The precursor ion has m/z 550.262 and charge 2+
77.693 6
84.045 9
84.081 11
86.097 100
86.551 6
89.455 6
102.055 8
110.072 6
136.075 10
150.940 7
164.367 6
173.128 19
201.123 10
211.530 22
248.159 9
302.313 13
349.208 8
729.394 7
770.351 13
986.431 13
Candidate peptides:
* LSEEEYTTK	confident, 99%
PTMs: none | Formula: C47H74N10O20 | Intensity explained: 73% | Cleavages seen: 5 of 8 | Observed mass: 1098.509 Da | Order taken from the database: E4-Y6, T8-K9
Peak assignments:
Imm-E-H2O	84.045
Imm-K-NH3	84.081
Imm-L/I	86.097
Imm-E	102.055
Imm-Y	136.075
a2	173.128
b2	201.123
y2	248.159
y3	349.208
y6	770.351
y8	986.431

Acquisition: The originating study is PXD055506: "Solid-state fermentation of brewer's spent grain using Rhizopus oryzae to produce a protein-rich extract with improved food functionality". Species in the dataset: Hordeum vulgare and Rhizopus arrhizus. Proteins extracted in iST PreOmics Lyse buffer with focused ultrasonication, digested with the iST PreOmics kit; LC-MS/MS on a Q Exactive HF. The digestion used trypsin. Spectra from Q Exactive HF, fragmentation method HCD.